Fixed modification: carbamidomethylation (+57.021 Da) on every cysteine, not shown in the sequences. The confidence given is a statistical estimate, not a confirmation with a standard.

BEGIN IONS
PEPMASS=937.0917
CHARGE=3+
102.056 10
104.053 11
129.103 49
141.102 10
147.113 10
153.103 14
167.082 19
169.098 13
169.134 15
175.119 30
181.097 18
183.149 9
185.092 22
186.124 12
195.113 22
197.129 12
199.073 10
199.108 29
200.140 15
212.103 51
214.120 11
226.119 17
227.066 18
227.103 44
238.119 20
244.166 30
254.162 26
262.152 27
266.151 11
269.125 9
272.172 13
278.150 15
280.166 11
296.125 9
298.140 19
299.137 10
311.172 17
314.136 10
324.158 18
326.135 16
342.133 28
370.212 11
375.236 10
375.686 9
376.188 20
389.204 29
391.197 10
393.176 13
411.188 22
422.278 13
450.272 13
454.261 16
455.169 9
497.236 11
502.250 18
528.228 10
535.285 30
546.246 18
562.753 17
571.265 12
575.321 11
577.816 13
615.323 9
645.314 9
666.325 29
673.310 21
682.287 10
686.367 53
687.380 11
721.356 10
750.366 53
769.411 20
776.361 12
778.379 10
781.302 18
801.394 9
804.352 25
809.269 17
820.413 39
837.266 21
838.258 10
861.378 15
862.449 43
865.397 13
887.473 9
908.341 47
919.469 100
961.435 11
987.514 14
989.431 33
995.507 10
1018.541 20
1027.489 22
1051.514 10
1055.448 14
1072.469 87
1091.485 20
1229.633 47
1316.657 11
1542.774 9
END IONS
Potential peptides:
- RPSGGSMMGQT[Phospho]PPESPNVGPVMGTTTR [secure]
Chemical formula: C111H186N35O42PS3
Precursor mass error: +4.9 ppm
Intensity explained: 36%
Bonds covered: 15 of 26
Species: Neurospora crassa
Precursor neutral mass: 2808.253 Da
Order not fixed by the main ion series: R1-P2, S3-M7, P13-E14, P16-N17, P20-V21, G23-T26
Fragment matches: {"imm. E": 102.056, "imm. M": 104.053, "y1": 175.119, "b2": 254.162, "internal-PES-H2O": 296.125, "internal-SPN": 299.137, "internal-PNV": 311.172, "internal-PES": 314.136, "internal-PPE": 324.158, "internal-PPES": 411.188, "y5": 535.285, "y12^2": 615.323, "a7": 645.314, "y6": 666.325, "b7": 673.310, "a8": 776.361, "b8": 804.352, "y16^2": 820.413, "b9": 861.378, "y8": 862.449, "y9": 919.469, "a10": 961.435, "b10": 989.431, "y10": 1018.541, "b21^2": 1072.469, "y12": 1229.633, "y13": 1316.657, "y15": 1542.774}

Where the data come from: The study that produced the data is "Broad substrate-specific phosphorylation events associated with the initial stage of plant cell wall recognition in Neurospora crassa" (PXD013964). Sample source (organism): Neurospora crassa. Digestion: trypsin. Recorded on Q Exactive.